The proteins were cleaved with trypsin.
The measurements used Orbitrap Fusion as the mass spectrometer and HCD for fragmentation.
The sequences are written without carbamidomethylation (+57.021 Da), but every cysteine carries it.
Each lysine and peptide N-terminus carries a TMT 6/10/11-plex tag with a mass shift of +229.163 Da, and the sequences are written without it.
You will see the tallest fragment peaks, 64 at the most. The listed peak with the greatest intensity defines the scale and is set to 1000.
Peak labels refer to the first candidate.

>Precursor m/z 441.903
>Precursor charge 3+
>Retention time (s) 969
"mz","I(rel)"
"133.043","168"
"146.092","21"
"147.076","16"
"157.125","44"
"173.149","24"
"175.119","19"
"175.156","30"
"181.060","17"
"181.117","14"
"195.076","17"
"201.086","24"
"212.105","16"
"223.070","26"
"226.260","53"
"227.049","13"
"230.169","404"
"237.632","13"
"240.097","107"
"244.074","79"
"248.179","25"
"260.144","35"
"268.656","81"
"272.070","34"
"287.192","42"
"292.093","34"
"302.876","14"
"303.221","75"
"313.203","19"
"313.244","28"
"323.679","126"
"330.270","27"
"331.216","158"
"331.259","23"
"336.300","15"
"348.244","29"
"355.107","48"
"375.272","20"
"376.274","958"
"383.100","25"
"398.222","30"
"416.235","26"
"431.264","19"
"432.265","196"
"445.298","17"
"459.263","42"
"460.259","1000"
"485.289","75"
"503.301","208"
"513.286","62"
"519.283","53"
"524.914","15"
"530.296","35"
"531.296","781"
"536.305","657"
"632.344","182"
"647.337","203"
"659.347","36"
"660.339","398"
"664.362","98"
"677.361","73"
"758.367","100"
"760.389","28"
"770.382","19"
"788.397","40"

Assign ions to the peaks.
376.274: y1 +K
536.305: y2 +C
268.656: y2(2+)
664.362: y3 +Q
331.216: b1 +T
460.259: b2 +E
531.296: b3 +A
660.339: b4 +E
788.397: b5 +Q
519.283: y2-17
260.144: y2-17(2+)
647.337: y3-17
513.286: b3-18
770.382: b5-18
303.221: a1
432.265: a2
503.301: a3
632.344: a4
201.086: int. EA
133.043: Imm-C(cam)
230.169: cleaved tag

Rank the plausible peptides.
TEAEQCK (prob. 99%)

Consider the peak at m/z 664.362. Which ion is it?
Assignment for m/z 664.362: y3, i.e. the last 3 residues (QCK), charge 1+.

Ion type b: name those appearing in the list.
b1, b2, b3, b4 and b5.